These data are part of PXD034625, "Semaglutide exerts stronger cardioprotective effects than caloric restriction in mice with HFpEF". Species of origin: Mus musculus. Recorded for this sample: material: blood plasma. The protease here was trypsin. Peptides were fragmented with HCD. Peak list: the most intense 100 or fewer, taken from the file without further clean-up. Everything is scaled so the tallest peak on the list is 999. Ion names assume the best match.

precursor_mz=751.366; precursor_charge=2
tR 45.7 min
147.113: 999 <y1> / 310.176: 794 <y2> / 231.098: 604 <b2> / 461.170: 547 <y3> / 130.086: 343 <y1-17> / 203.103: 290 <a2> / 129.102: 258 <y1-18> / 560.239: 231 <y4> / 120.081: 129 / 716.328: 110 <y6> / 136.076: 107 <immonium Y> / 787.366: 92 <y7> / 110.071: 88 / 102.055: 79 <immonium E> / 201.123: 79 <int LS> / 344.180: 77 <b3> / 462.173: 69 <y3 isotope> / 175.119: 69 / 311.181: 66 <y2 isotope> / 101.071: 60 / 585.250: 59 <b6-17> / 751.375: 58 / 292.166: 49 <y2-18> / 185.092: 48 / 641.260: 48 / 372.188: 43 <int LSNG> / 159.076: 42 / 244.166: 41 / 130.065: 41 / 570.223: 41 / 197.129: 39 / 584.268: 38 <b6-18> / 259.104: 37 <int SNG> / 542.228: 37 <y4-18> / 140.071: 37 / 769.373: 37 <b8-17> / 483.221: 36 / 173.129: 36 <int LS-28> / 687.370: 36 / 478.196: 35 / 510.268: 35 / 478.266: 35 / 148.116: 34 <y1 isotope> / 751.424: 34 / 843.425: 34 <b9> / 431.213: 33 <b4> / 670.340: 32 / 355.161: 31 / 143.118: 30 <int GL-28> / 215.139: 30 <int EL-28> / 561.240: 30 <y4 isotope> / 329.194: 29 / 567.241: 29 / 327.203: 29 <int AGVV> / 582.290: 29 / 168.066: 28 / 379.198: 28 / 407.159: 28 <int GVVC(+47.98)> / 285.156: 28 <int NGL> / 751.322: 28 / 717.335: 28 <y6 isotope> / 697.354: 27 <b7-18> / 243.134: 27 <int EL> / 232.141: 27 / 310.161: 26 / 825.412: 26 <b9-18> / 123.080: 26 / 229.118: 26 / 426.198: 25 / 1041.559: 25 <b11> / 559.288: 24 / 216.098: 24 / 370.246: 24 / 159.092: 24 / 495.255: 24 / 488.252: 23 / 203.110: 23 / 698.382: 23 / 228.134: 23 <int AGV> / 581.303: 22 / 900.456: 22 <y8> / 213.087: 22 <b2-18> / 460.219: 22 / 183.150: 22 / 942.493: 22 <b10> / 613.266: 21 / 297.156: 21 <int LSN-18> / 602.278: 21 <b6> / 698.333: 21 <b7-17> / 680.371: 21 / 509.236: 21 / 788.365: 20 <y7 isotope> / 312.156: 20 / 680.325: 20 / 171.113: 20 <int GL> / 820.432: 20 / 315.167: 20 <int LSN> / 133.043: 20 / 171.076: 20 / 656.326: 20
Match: TELSNGLAGVVC(+47.98)YK (90%)
Modified residues: trioxidation on C12
Molecular formula: C63H104N16O24S
Theoretical neutral mass: 1500.7130 Da
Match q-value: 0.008